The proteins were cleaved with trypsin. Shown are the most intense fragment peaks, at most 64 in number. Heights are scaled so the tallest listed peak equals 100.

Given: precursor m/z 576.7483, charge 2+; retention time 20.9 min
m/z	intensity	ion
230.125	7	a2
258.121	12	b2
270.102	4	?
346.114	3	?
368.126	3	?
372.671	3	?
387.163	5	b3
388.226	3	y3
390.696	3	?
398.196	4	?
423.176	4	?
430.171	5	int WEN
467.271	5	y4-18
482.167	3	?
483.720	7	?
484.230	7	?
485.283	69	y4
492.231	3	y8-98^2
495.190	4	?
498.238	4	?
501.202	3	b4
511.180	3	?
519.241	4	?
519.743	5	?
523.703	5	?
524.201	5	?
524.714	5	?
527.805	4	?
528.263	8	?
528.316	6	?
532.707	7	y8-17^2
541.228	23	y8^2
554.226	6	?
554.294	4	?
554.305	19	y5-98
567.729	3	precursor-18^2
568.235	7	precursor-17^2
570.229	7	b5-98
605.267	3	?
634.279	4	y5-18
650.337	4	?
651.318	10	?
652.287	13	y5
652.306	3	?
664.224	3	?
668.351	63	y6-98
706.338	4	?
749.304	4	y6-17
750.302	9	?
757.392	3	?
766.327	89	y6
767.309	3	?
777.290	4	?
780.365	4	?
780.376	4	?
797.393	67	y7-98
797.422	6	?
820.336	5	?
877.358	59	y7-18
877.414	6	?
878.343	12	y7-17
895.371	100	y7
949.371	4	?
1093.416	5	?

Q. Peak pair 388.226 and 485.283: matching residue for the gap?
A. Delta = 97.057; match: proline (P) (residue mass 97.053).

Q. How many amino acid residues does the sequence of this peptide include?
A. Residue count: 9.

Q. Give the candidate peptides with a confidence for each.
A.
#1 AWENS[+79.9663]PNVR, probability 99%

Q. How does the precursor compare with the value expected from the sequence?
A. Against the calculated m/z of 576.7453, the error is +5.2 ppm.

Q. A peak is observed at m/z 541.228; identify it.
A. That peak, m/z 541.228, is y8^2: the last 8 residues (WENSPNVR), charge 2+.

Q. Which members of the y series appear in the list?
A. y3, y4, y5, y6, y7 and y8.

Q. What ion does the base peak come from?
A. The peak at m/z 895.371 is y7: the last 7 residues (ENSPNVR), charge 1+.